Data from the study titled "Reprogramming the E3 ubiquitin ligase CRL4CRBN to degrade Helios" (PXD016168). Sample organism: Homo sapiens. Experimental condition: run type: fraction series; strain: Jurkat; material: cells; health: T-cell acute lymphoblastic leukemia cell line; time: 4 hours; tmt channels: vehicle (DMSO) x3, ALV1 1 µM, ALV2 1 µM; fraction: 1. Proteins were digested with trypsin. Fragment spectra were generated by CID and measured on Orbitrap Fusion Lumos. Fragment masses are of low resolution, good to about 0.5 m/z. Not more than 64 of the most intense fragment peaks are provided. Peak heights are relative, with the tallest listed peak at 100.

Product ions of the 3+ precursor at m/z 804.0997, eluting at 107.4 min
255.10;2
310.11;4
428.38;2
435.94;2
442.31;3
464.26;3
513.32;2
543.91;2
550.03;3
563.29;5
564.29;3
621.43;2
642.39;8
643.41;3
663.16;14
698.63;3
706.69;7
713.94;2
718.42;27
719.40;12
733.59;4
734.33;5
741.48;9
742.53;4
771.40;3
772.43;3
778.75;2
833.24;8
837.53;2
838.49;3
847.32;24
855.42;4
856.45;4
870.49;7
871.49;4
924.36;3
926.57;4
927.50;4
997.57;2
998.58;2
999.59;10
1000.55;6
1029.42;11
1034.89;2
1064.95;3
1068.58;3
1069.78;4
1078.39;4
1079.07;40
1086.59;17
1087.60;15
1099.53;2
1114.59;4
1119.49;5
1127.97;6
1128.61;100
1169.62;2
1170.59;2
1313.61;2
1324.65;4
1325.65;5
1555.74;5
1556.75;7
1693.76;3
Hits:
#1 (+229.16)-LVAEVEESPETAAHPGPIVVH	99%
Modifications: a TMT 6/10/11-plex tag on the N-terminus
Theoretical neutral mass: 2409.2743 Da
Explained intensity: 70%
Cleavages seen: 16 of 20
Source protein: Tyrosine-protein phosphatase non-receptor type 7 (PTPN7, P35236)
Peptide ends: one end was not made by the enzyme
Residues the ladder does not order: L1-V2, P9-E10, G16-I18
Annotation:
b20(2+)	1128.61
b19(2+)	1079.07
y7	718.42
b14(2+)	847.32
b8	1086.59
y13(2+)	663.16
y7 13C	719.40
b18(2+)	1029.42
b7	999.59
b5	741.48
b4	642.39
b6	870.49
b7 13C	1000.55
b13	1555.74
y9	926.57
y13	1324.65
b6 13C	871.49
b5 13C	742.53
y8	855.42
b8-H2O	1068.58
y11(2+)	550.03
b4 13C	643.41
b2	442.31
y6	621.43
y2	255.10
y10	997.57
b3	513.32
y8-H2O	837.53